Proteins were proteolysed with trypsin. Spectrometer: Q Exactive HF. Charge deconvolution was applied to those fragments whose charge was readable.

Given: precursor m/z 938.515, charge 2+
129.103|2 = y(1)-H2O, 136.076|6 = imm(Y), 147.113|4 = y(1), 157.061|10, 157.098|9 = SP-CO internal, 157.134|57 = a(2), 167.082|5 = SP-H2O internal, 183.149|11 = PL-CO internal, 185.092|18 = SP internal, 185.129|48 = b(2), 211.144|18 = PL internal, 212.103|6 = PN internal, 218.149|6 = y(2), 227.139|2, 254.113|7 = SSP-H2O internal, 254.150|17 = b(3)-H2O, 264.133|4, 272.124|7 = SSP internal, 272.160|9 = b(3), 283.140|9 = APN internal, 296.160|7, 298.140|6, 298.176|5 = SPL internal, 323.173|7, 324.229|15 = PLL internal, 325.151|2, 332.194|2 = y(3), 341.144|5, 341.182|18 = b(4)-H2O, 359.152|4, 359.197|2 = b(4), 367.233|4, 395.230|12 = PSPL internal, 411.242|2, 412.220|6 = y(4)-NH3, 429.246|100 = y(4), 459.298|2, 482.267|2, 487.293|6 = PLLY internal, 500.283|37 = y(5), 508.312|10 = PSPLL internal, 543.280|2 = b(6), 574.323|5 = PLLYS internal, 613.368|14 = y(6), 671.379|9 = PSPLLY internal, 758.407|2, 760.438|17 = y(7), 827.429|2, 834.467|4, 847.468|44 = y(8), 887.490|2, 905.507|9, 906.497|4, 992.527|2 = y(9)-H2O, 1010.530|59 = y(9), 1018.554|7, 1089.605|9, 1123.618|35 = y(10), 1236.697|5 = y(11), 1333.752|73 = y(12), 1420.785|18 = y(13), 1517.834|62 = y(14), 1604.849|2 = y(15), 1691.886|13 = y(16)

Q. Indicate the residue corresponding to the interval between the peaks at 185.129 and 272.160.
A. The spacing comes out at 87.031. That corresponds to serine (S), residue mass 87.032.

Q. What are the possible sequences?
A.
1. AISSPSPLLYSFLAPNAK: 99%

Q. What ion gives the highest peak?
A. m/z 429.246: y(4), the last 4 residues (PNAK), charge 1+.